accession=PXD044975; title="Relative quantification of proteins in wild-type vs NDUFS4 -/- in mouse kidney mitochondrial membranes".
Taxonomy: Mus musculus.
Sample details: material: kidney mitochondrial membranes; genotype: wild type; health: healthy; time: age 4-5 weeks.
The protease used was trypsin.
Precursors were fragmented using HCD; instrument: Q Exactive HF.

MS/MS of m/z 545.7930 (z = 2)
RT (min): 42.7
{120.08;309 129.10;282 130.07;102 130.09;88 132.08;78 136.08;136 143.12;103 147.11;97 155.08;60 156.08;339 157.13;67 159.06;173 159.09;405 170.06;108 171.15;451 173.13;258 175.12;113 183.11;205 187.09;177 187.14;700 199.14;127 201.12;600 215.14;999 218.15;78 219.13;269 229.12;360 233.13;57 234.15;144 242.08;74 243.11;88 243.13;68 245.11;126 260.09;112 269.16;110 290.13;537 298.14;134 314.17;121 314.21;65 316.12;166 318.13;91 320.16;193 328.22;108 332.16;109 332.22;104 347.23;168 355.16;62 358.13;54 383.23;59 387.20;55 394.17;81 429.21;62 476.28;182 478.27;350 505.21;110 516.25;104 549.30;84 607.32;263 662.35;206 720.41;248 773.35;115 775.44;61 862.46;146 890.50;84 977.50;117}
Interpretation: IDSLWEISK (confidence 0.99)
Molecular formula: C50H79N11O16 | Precursor mass error: +0.8 ppm | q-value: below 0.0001 | From protein: NADH dehydrogenase [ubiquinone] flavoprotein 1, mitochondrial (Ndufv1, Q91YT0) | Peptide ends: one end was not made by the enzyme | Stretches of unproven order: none
Peak identities: 129.10 -> y1-H2O; 130.09 -> y1-NH3; 147.11 -> y1; 159.09 -> immonium W; 201.12 -> a2; 229.12 -> b2; 234.15 -> y2; 298.14 -> b3-H2O; 347.23 -> y3; 387.20 -> SLW internal; 429.21 -> LWE internal; 476.28 -> y4; 516.25 -> SLWE internal; 662.35 -> y5; 775.44 -> y6; 862.46 -> y7; 977.50 -> y8